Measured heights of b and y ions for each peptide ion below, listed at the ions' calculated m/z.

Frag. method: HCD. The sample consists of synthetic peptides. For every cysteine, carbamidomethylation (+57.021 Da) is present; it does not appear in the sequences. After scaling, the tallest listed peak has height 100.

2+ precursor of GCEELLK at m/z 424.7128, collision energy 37
147.113 100 y1
218.059 36 b2
260.197 80 y2
347.102 6 b3
373.281 30 y3
396.202 2 y6++
476.145 3 b4
502.324 23 y4
589.229 1 b5
631.366 40 y5

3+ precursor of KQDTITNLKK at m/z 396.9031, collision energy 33
147.113 100 y1
257.161 13 b2
275.208 74 y2
372.188 17 b3
388.292 31 y3
473.235 56 b4
502.335 36 y4
603.382 83 y5

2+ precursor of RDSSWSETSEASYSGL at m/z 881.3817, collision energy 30
132.102 41 y1
189.123 46 y2
272.135 8 b2
276.155 75 y3
439.219 23 y4
446.199 15 b4
475.204 21 b8++
583.241 10 b10++
618.760 16 b11++
632.279 40 b5
662.276 12 b12++
719.311 43 b6
848.353 94 b7
949.401 58 b8
1036.433 54 b9
1165.476 100 b10
1236.513 81 b11
1323.545 89 b12
1486.608 42 b13